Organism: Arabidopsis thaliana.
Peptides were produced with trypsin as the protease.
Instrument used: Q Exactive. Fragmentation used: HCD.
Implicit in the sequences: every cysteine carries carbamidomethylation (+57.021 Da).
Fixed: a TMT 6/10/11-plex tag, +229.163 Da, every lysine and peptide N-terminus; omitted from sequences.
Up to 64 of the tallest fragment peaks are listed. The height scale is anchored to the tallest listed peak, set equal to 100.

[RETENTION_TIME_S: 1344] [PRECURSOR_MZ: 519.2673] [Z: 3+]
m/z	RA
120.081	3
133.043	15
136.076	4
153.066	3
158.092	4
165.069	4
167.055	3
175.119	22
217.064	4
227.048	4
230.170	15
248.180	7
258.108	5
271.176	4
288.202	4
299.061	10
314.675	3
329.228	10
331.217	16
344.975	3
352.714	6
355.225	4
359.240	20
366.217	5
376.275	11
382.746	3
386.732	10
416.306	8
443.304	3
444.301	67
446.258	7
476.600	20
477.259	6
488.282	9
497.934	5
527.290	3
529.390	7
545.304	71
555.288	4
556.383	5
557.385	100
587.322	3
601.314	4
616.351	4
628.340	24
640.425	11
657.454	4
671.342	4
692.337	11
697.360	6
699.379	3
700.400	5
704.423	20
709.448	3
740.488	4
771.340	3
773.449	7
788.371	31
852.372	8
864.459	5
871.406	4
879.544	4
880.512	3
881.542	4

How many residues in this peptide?
Number of residues: 11.

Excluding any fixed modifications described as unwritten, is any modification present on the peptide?
Yes. Mods: oxidation on M4 and oxidation on M6.

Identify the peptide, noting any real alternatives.
#1 TLLM[Oxidation]CM[Oxidation]GEALR, probability 99%

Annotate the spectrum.
m/z 557.385: b3
m/z 545.304: y5
m/z 444.301: b2
m/z 788.371: y7-CH4SO
m/z 628.340: y6-CH4SO
m/z 175.119: y1
m/z 359.240: y3
m/z 704.423: b4
m/z 331.217: b1
m/z 133.043: Imm-C(cam)
m/z 230.170: intact tag
m/z 692.337: y6
m/z 640.425: b4-CH4SO
m/z 488.282: y4
m/z 852.372: y7
m/z 416.306: a2
m/z 529.390: a3
m/z 497.934: precursor-CH4SO+++
m/z 258.108: int. GEA
m/z 864.459: b5
m/z 158.092: y1-NH3
m/z 288.202: y2
m/z 271.176: y2-NH3
m/z 527.290: y5-H2O

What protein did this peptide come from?
Sedoheptulose-1,7-bisphosphatase, chloroplastic (At3g55800, P46283), residues 95 to 105 (shared; other genes: 1).

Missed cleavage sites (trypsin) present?
There are none.

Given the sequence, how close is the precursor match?
A theoretical m/z of 519.2663 puts the error at +1.9 ppm.